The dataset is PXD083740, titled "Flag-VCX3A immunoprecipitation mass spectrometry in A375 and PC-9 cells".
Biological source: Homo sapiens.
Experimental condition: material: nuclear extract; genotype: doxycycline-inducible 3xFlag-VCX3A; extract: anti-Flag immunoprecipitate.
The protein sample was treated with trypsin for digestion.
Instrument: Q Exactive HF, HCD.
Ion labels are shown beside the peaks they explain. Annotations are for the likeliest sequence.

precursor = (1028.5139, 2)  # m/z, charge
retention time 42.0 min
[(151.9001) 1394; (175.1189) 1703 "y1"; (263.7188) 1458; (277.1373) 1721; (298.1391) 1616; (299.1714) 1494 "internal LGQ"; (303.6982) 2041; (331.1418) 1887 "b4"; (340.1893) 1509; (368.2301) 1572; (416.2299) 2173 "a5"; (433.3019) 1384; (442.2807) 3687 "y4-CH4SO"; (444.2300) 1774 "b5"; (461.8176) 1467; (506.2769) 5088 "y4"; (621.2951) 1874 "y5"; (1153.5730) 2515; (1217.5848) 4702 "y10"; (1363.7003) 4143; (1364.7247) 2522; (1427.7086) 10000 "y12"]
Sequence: AMAGLGQPLPQEELDAM(+15.99)IR (0.90)
Mods: oxidation on M17
Bonds covered: 7 of 18
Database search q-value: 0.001
Protein match: Calmodulin-like protein 5 (CALML5, Q9NZT1)
Residues: 106-124
Neutral mass: 2055.013 Da